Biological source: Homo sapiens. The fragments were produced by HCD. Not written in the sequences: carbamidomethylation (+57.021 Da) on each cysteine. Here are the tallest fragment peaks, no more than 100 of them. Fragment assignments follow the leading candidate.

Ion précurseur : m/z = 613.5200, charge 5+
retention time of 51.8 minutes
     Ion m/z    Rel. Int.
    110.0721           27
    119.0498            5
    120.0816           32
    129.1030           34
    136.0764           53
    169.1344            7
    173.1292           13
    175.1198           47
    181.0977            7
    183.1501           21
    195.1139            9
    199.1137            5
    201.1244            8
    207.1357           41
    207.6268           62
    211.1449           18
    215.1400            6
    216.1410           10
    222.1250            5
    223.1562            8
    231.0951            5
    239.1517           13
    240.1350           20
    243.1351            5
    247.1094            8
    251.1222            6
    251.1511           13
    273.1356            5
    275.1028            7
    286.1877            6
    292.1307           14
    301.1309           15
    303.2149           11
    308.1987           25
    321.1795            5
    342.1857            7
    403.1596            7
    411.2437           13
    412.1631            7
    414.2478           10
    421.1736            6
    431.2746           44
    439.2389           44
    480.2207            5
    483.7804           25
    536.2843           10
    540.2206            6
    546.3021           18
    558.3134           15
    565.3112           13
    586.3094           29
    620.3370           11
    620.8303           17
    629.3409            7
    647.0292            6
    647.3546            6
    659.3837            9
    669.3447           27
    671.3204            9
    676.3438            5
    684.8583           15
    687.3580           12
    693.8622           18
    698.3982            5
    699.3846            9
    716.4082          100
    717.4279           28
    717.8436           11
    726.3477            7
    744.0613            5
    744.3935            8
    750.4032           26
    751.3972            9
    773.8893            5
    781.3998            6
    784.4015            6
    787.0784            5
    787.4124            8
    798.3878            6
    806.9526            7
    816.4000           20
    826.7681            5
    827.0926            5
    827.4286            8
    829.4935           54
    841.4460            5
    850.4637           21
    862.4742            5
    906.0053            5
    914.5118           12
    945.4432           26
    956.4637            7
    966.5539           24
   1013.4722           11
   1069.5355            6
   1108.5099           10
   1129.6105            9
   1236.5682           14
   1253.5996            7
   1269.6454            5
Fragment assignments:
  175.12 y1+ +R
  303.21 y2+ +K
  431.27 y3+ +Q
  216.14 y3++
  546.30 y4+ +D
  659.38 y5+ +L
  716.41 y6+ +G
  829.49 y7+ +L
  966.55 y8+ +H
  483.78 y8++
  1129.61 y9+ +Y
  565.31 y9++
  629.34 y10++ +Q
  693.86 y11++ +E
  750.40 y12++ +L
  806.95 y13++ +L
  850.46 y14++ +S
  914.51 y15++ +K
  826.77 y20+++
  195.11 b2+ +PP
  308.20 b3+ +L
  439.24 b4+ +M
  586.31 b5+ +F
  687.36 b6+ +T
  816.40 b7+ +E
  945.44 b8+ +E
  1108.51 b9+ +Y
  1236.57 b10+ +Q
  726.35 b12++ +KS
  286.19 y2-NH3+
  414.25 y3-NH3+
  207.63 y3-NH3++
  698.40 y6-H2O+
  699.38 y6-NH3+
  620.34 y10-H2O++
  620.83 y10-NH3++
  684.86 y11-H2O++
  906.01 y15-NH3++
  669.34 b6-H2O+
  798.39 b7-H2O+
  717.84 b12-NH3++
  773.89 b13-H2O++
  411.24 a4+
  558.31 a5+
  173.13 int SL-CO
  183.15 int PL-CO
  201.12 int SL
  211.14 int PL
  215.14 int LE-CO
  223.16 int HL-CO
  243.14 int LE
  251.15 int HL
  273.14 int YH-CO
  292.13 int YQ
  301.13 int YH
  342.19 int PLM
  421.17 int EYQ
  110.07 imm(H)
  120.08 imm(F)
  136.08 imm(Y)
Putative peptide: PPLMFTEEYQKSLLEQYHLGLDQKR
Assignment confidence: 99%
Mods: none
Precursor error: +3.3 ppm
Explained intensity: 76%
Bond coverage: 23 of 24
Organism: Homo sapiens
Observed mass: 3062.564 Da